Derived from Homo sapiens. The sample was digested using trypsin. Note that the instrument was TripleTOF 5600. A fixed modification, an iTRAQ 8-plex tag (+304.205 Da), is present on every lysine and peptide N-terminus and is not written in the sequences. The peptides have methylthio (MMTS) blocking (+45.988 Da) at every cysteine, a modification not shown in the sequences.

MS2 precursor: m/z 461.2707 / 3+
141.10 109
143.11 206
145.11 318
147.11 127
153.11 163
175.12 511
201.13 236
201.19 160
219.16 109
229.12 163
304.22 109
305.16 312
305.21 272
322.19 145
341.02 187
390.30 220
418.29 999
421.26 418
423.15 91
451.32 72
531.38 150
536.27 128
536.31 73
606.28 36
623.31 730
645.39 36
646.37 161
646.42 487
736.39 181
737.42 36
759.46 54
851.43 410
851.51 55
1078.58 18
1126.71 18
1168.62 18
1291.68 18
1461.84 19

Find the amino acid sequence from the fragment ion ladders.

The precursor is at m/z 461.2707, its charge is 3+, and its neutral mass is 1380.790 Da.

y series, read from the C-terminus, starting from water plus a proton (19.018):
y1 175.12: +156.10 = R
y2 322.19: +147.07 = F
y3 421.26: +99.07 = V
y5 623.31: +202.05 = possibly D + S (order not shown)
y6 736.39: +113.08 = L/I
y7 851.43: +115.04 = D
The last y ion falls 530.37 short of MH+, which corresponds to perhaps L/I + L/I, after taking off the terminal +304.21

b series (read from the N-terminus; start 1.007, a proton):
b1 418.29: +417.28 = L/I with the terminal +304.21
b2 531.38: +113.09 = L/I
b3 646.42: +115.04 = D

These singly charged ions give only part of the sequence: LLDL<202.05>VFR. Any L could be I.

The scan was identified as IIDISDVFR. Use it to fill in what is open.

- SD: calculated 202.059, observed 202.05
Peptide mass: 1380.792 Da (calculated).

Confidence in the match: near certain, 99%
Ions assigned: 175.12 is y_1; 305.16 is y_2-NH3; 305.21 is whole tag; 322.19 is y_2; 390.30 is a_1; 418.29 is b_1; 421.26 is y_3; 531.38 is b_2; 606.28 is y_5-NH3; 623.31 is y_5; 646.42 is b_3; 736.39 is y_6; 851.43 is y_7